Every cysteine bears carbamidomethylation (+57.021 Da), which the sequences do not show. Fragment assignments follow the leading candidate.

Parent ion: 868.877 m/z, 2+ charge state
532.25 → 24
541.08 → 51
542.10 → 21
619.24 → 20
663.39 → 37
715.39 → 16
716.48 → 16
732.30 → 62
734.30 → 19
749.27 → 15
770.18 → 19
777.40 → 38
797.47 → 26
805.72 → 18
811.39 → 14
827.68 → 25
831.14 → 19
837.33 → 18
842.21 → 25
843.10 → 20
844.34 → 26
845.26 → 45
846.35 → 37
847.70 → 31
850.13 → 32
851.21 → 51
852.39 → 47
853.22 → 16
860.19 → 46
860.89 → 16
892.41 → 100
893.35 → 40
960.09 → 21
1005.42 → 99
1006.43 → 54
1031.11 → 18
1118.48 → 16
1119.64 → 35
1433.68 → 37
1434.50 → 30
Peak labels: y4 532.25, y5 663.39, y6 777.40, y7 892.41, y8 1005.42, y9 1118.48, y13++ 811.39, b5 619.24, b6 732.30, b7 845.26, b12 1433.68, b6-NH3 715.39, precursor-H2O++ 860.19, y7 13C 893.35, y8 13C 1006.43, b12 13C 1434.50
Peptide matches: {"DMEDQILDNMDIER": "99%"}
Share of listed intensity explained: 52%
Cleavages seen: 8 of 13
Protein: Elongation factor 4 (lepA, A0ABT5ULG5)
Location: 39-52
Organism: Eubacterium limosum
Neutral mass: 1735.739 Da
Order not fixed by the main ion series: M2-Q5, D11-I12, E13-R14

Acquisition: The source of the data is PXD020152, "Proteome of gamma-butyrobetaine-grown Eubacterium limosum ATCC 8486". The sample comes from Eubacterium limosum. The proteins were cleaved with trypsin. Data acquired on Orbitrap Fusion. The fragment scans are low resolution (about ±0.5 m/z).